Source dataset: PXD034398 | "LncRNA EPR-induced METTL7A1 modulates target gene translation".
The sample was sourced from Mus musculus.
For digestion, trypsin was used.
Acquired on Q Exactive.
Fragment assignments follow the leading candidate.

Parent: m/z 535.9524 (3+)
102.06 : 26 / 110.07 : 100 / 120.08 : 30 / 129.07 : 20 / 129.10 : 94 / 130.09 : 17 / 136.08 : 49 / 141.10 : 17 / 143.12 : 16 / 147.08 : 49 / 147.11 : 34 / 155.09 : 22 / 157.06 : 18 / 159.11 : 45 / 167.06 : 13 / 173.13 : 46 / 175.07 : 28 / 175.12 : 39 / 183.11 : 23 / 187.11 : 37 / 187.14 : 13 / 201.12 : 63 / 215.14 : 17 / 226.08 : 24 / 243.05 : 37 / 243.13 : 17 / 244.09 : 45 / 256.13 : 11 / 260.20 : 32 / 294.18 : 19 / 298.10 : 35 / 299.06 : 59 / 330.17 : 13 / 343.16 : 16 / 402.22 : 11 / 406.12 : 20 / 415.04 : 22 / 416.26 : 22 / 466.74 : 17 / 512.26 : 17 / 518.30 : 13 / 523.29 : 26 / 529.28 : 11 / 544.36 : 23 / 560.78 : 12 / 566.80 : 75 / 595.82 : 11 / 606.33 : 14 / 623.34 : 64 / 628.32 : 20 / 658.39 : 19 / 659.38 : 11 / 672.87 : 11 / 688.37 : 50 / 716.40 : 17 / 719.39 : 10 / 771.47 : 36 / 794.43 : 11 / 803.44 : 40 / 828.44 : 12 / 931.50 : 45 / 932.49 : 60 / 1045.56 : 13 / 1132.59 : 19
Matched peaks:
566.80,y11²⁺
623.34,y12²⁺
147.08,a2
244.09,b3-H2O
803.44,y8
175.12,y1
175.07,b2
523.29,y10²⁺
102.06,E immonium
544.36,y5
416.26,y4
1132.59,y11
157.06,b2-H2O
466.74,y9²⁺
716.40,y14²⁺
343.16,b4-H2O
330.17,internal-SLE
1045.56,y10
659.38,y6
402.22,y8²⁺
672.87,y13²⁺
Proposed sequence: SSSVLSLEGSDKGLAR (prob. 0.99)
Molecular formula: C66H116N20O26
Monoisotopic mass: 1604.8370 Da
Mass error: -1.0 ppm
Backbone bonds with an ion: 11 of 15
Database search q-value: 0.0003
Protein's organism: Mus musculus
Observed mass: 1604.835 Da
Order not shown by the fragments: G9-S10, G13-A15